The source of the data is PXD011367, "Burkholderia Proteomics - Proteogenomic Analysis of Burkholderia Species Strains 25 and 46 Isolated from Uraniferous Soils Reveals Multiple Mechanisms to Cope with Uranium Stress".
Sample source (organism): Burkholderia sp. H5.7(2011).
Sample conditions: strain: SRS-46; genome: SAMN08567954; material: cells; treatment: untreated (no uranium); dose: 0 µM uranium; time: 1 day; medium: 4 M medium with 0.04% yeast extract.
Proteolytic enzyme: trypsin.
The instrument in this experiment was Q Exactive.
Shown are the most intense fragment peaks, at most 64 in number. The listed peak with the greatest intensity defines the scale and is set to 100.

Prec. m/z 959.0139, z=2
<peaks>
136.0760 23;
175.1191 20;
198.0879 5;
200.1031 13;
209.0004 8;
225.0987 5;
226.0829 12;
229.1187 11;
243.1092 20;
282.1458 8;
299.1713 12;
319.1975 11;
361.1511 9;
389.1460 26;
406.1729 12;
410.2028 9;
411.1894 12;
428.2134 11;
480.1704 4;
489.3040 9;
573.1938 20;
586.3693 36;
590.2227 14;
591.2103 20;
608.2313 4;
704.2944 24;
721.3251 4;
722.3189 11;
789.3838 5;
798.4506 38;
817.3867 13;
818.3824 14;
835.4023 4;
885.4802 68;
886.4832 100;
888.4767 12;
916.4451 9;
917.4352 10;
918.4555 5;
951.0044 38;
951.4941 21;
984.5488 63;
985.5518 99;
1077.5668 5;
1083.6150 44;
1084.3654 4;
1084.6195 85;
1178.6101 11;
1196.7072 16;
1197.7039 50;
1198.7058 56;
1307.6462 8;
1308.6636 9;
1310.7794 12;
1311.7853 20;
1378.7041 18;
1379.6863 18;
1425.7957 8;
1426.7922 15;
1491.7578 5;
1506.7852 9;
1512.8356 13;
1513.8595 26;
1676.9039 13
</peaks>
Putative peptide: QNYSDLLVVSPDVGGVVR
Confidence: firm
Mods: none | Precursor mass error: +6.7 ppm | Matched intensity: 35% | Cleavages seen: 10 of 17 | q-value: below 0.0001 | Neutral mass: 1916.013 Da | Order not shown by the fragments: Q1-N2, S4-D5, P11-D12, V13-V17
Fragment ions:
175.12,y1
586.37,y6
798.45,y8
885.48,y9
984.55,y10
1083.62,y11
1196.71,y12
243.11,b2
406.17,b3
608.23,b5
225.10,b2-H2O
226.08,b2-NH3
389.15,b3-NH3
590.22,b5-H2O
591.21,b5-NH3
704.29,b6-NH3
916.45,b8-NH3
480.17,int. NYSD
136.08,imm. Y